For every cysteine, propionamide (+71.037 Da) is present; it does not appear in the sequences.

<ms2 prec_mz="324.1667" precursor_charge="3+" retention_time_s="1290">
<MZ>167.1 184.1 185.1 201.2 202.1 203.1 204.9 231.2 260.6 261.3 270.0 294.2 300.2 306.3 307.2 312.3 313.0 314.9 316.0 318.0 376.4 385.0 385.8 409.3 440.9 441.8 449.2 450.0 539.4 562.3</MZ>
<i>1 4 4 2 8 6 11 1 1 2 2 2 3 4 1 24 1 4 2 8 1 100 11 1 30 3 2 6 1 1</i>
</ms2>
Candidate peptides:
* AM[+15.9949]MVYRAI, weak, 50%
* AMM[+15.9949]VYRAI, weak, 40%
Protein match: ATP-dependent helicase/deoxyribonuclease subunit B (addB, Q18AP0)
Matched peaks, assuming the first: 385.0 is b6^2+; 449.2 is b4

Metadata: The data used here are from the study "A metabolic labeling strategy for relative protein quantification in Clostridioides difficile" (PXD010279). The sample was sourced from Clostridioides difficile 630. Sample conditions: strain: 630Δerm; material: cells; extract: cytosolic protein fraction; medium: brain heart infusion (BHI) complex medium; time: late exponential phase; internal standard: 15N-labelled cells grown on 15N-CDCM. The protease used was trypsin. Fragment spectra were generated by CID and measured on LTQ Orbitrap Velos. Low-resolution MS/MS; allow 0.5 m/z on fragment masses.